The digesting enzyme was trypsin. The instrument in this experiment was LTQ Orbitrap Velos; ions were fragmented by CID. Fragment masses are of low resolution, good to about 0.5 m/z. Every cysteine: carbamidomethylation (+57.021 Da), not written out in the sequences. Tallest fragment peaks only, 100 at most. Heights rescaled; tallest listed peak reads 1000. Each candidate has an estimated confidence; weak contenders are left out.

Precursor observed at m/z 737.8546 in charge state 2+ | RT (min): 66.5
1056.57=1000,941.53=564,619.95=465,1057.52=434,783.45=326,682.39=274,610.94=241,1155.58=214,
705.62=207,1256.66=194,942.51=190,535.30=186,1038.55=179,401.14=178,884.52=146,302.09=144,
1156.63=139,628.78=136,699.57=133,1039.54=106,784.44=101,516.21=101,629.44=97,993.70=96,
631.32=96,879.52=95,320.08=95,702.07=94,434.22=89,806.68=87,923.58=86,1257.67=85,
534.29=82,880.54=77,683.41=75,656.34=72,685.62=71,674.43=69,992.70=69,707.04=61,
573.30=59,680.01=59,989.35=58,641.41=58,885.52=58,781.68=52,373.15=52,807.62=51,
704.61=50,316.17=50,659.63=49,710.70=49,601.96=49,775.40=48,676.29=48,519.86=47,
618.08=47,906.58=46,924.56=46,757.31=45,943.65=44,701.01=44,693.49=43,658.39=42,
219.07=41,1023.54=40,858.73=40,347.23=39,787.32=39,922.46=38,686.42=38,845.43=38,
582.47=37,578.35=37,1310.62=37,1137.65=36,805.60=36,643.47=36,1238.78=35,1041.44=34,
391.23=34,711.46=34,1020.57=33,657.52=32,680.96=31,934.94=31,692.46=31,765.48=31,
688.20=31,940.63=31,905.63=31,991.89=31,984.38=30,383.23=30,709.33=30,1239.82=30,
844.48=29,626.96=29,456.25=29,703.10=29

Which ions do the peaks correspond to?
ion	m/z
y3	347.23
y4	434.22
y5	535.30
y6	682.39
y7	783.45
y8	884.52
y9	941.53
y10	1056.57
y11	1155.58
y11++	578.35
y12	1256.66
y12++	628.78
b2	219.07
b3	320.08
b5	534.29
b10	1041.44
y7-H2O	765.48
y9-H2O	923.58
y10-H2O	1038.55
y11-H2O	1137.65
y12-H2O++	619.95
b3-H2O	302.09
b4-H2O	401.14
b5-H2O	516.21
b6-H2O	573.30
b8-H2O	775.40
b9-H2O	922.46
b10-H2O	1023.54
b13-H2O	1310.62
a4	391.23
y6 13C	683.41
y7 13C	784.44
y8 13C	885.52
y9 13C	942.51
y10 13C	1057.52
y11 13C	1156.63
y12 13C	1257.67

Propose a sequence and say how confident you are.
1. SMTVDGTTFTSSIK (99%)